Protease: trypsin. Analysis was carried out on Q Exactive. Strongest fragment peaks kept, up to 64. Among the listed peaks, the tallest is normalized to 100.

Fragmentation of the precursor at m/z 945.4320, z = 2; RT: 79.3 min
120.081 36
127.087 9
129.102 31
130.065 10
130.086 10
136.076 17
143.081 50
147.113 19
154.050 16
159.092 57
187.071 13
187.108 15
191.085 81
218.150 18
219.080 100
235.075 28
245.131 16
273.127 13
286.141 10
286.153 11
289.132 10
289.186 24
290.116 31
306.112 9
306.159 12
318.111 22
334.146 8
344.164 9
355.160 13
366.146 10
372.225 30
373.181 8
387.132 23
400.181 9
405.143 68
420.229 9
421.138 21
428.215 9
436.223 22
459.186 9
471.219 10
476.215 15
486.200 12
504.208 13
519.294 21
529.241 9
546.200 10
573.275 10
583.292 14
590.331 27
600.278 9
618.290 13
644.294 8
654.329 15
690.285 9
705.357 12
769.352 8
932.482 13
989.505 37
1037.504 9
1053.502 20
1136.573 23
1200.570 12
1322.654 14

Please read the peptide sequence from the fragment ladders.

A precursor at m/z 945.4320 with charge 2+ means a neutral mass of 1888.849 Da.

y series read C-terminus first; origin at water plus a proton (19.018):
y1 147.113: +128.095 = K
y2 218.150: +71.037 = A
y3 289.186: +71.036 = A
y4 436.223: +147.037 = M(+15.99)
y5 583.292: +147.069 = F
y6 654.329: +71.037 = A
y7 769.352: +115.023 = D
y ion 1053.502: +284.150 = perhaps Q + R (order unknown)
y ion 1200.570: +147.068 = F
Subtract the last y ion from the whole peptide (MH+): 689.29 = an unassigned stretch

Start at 1.007 (a proton) and follow the b series from the N-terminus:
b2 219.080: +218.073 = perhaps A + M(+15.99), or M + S (order unknown)
b3 290.116: +71.036 = A
b4 405.143: +115.027 = D
b5 504.208: +99.065 = V
b6 690.285: +186.077 = W

That gives (218.073 Da)ADVWF(284.150 Da)DAFM[Oxidation]AAK; these steps do not settle the rest.

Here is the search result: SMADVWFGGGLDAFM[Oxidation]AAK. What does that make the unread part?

218.073 Da is SM, whose residues add up to 218.073.
284.150 Da is GGGL, whose residues add up to 284.148.
Peptide mass: 1888.849 Da (calculated).

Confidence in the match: 99%
Assignments:
- 147.113: y1
- 218.150: y2
- 289.186: y3
- 436.223: y4
- 583.292: y5
- 654.329: y6
- 769.352: y7
- 1053.502: y11
- 1200.570: y12
- 219.080: b2
- 290.116: b3
- 405.143: b4
- 504.208: b5
- 690.285: b6
- 129.102: y1-H2O
- 130.086: y1-NH3
- 372.225: y4-CH4SO
- 519.294: y5-CH4SO
- 590.331: y6-CH4SO
- 705.357: y7-CH4SO
- 932.482: y10-CH4SO
- 989.505: y11-CH4SO
- 1136.573: y12-CH4SO
- 1322.654: y13-CH4SO
- 387.132: b4-H2O
- 486.200: b5-H2O
- 191.085: a2
- 476.215: a5
- 143.081: int(AA)
- 187.071: int(AD)
- 286.141: int(ADV)
- 286.153: int(VW)
- 318.111: int(MAD)
- 366.146: int(AFM[Oxidation])
- 120.081: imm(F)
- 159.092: imm(W)